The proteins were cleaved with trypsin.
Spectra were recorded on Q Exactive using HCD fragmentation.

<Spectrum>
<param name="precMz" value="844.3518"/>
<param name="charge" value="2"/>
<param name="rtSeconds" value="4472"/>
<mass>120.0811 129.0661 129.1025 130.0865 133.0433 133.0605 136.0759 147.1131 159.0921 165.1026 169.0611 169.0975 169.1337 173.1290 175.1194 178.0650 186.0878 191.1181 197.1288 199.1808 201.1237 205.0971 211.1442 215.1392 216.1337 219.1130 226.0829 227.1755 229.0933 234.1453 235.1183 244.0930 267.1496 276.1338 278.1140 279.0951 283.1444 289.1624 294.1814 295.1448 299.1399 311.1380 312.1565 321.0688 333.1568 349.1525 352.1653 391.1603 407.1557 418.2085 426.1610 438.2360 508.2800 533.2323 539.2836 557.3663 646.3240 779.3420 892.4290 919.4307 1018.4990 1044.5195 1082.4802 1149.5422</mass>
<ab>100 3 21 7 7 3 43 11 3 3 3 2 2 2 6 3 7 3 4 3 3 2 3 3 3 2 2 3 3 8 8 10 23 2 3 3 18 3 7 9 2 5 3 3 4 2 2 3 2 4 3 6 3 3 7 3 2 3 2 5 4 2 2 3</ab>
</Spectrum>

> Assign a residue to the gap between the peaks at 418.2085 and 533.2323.
Spacing 115.0238 -> aspartate (D), residue mass 115.0269.

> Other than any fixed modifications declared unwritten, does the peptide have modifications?
Reportable modification: yes; carbamidomethylation on C3, carbamidomethylation on C4 and carbamidomethylation on C7.

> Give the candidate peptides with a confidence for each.
FAC(+57.02)C(+57.02)MVC(+57.02)LLDENR
Posterior probability: 90%
Alternative assignments: none

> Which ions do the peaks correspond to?
imm. F 120.0811, imm. C(cam) 133.0433, y1+ 175.1194, y7+ 919.4307, y3+ 418.2085, y8+ 1018.4990, y2+ 289.1624, y9+ 1149.5422, y4+ 533.2323, a2+ 191.1181, b2+ 219.1130

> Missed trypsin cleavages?
Count: 0.

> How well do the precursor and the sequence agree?
Compared with the calculated m/z (844.3566), the error amounts to -5.7 ppm.

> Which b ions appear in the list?
b2.

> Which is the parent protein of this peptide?
dITP/XTP pyrophosphatase (TDE_2271, Q73KE7), residues 117 to 129.